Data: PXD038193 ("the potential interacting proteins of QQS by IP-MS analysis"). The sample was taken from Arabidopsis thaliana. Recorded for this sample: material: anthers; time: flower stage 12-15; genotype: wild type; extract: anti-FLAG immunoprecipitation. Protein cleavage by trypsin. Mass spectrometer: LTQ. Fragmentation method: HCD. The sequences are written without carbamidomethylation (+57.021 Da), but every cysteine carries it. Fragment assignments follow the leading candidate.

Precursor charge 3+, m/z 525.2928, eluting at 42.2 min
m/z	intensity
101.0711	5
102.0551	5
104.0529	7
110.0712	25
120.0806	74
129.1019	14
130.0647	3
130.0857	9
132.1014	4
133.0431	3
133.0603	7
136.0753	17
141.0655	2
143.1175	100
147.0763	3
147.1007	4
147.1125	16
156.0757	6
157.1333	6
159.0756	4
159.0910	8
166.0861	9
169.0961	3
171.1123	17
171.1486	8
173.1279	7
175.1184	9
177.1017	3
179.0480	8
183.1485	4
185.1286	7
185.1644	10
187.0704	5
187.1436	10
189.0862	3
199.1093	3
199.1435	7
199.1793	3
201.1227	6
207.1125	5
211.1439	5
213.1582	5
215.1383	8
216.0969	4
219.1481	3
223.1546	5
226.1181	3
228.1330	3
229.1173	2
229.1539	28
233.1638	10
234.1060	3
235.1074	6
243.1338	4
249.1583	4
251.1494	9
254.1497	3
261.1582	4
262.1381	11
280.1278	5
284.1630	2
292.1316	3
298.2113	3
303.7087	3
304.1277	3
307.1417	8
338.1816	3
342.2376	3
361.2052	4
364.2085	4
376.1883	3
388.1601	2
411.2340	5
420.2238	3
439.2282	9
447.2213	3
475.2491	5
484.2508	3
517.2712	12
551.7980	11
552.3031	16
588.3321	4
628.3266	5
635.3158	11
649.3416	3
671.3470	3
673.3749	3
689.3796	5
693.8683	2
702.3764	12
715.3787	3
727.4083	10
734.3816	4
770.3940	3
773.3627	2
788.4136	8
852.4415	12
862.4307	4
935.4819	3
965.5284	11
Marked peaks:
147.1125: y1 +K
262.1381: y2 +D
361.2052: y3 +V
475.2491: y4 +N
588.3321: y5 +L
689.3796: y6 +T
852.4415: y7 +Y
965.5284: y8 +L
551.7980: y9++ +H
702.3764: y12++ +TSL
171.1123: b2 +GI
129.1019: y1-H2O
130.0857: y1-NH3
693.8683: y12-NH3++
254.1497: b3-H2O
143.1175: a2
338.1816: int. SLH
439.2282: int. TSLH
110.0712: immonium H
136.0753: immonium Y
Peptide matches:
1) GITSLHLYTLNVDK (firm)
Matched intensity: 37% | Bond coverage: 10 of 13 | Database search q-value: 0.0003 | Residues whose order the peaks leave open: G1-I2, T3-L5